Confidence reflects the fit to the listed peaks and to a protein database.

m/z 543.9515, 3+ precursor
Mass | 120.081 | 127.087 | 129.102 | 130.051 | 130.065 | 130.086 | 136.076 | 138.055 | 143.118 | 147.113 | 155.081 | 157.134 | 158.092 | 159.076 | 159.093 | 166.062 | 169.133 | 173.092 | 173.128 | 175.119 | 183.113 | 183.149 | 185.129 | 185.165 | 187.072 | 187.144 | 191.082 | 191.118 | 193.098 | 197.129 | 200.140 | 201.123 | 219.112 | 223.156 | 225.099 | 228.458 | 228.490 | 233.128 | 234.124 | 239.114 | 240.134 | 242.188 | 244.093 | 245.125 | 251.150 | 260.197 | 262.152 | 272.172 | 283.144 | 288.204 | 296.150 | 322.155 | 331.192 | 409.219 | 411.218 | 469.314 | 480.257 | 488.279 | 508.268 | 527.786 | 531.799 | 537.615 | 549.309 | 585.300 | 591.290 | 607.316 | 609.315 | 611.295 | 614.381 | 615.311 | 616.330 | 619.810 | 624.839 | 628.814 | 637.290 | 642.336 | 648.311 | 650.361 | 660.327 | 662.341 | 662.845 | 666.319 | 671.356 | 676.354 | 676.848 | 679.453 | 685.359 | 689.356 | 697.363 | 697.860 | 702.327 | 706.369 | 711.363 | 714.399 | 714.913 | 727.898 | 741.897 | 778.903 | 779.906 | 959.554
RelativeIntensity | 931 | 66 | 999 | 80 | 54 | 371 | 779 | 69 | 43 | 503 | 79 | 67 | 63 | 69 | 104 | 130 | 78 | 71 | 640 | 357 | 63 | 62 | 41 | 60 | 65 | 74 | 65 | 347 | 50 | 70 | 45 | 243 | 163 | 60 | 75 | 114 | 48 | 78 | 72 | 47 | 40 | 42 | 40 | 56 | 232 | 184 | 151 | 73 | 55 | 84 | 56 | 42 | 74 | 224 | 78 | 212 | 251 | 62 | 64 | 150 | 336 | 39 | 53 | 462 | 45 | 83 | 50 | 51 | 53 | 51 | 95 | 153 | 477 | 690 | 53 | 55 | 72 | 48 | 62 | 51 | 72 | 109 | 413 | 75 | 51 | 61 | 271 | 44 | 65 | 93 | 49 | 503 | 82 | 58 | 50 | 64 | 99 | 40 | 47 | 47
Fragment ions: 175.12 y1 +R, 488.28 y8^2+, 531.80 y9^2+ +S, 624.84 y10^2+ +W, 706.37 y11^2+ +Y, 779.91 y12^2+ +F, 219.11 b2 +AF, 158.09 y1-NH3, 508.27 y4-NH3, 616.33 y10-NH3^2+, 697.36 y11-H2O^2+, 697.86 y11-NH3^2+, 191.12 a2, 120.08 imm. F, 136.08 imm. Y, 159.09 imm. W
Likeliest peptide: AFYWSSHLIGHRR
Assignment confidence: 99%
PTMs: none
Chemical formula: C76H108N24O17
Explained intensity: 30%
Backbone bonds with an ion: 6 of 12
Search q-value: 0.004
Protein: Zinc finger protein 852 (ZNF852, Q6ZMS4)
Position in protein: 167-179
Protein's organism: Homo sapiens
Residues the ladder does not order: S6-R12

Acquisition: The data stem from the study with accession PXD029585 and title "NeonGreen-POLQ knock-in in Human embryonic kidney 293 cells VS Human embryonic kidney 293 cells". The sample was prepared from Homo sapiens. Recorded for this sample: strain: HEK-293T; material: nuclear extract; extract: mNeonGreen-Trap immunoprecipitation. The digest was prepared with trypsin. The peptide ions were fragmented by HCD; the mass spectrometer was Orbitrap Exploris 480.